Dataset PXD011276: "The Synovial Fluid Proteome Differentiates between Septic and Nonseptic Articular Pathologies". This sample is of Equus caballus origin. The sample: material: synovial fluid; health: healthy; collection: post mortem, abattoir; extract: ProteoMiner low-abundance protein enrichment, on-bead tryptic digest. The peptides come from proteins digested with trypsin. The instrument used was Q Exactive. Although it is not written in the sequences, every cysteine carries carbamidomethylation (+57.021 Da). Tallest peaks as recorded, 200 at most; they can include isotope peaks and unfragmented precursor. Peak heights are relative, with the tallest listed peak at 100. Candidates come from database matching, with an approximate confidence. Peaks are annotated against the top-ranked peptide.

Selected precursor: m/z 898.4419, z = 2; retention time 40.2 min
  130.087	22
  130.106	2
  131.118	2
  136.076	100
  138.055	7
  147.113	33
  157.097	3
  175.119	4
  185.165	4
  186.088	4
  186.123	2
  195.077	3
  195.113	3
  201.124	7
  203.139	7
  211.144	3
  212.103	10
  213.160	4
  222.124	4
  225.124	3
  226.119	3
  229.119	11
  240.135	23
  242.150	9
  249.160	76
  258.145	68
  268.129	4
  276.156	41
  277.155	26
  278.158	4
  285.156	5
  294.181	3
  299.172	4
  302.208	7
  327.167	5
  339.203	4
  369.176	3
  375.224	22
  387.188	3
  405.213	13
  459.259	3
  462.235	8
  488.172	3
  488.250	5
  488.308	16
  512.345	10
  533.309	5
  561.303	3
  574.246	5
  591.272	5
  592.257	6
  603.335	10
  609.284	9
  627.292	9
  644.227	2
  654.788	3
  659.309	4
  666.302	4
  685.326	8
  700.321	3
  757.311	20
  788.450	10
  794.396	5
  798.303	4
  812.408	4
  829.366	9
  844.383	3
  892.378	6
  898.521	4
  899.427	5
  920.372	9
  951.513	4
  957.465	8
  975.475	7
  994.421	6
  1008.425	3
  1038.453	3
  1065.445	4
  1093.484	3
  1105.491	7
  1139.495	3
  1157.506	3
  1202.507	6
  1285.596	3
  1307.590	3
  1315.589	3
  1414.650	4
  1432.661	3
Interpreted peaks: 147.113 y(1); 276.156 y(2); 375.224 y(3); 488.308 y(4); 603.335 y(5); 788.450 y(7); 951.513 y(8); 277.155 b(2); 405.213 b(3); 1008.425 b(8); 1065.445 b(9); 654.788 b(11) 2+; 130.087 y(1)-NH3; 258.145 y(2)-H2O; 488.250 b(4)-H2O; 249.160 a(2); 185.165 int(LV-CO); 186.123 int(GK); 201.124 int(TV); 213.160 int(LV); 229.119 int(DL); 242.150 int(LQ); 488.172 int(D(al)YGK); 136.076 imm. Y; 278.158 b(2) M+1
Shortlist:
1. YLQTVTDYGKDLVEK and an aluminium ion in place of three protons (+23.958 Da), position not fixed by the fragments - 90%
Source protein: Apolipoprotein A-II (APOA2, P83704); Protein positions: 14-28; Species: Equus caballus; Neutral mass: 1794.869 Da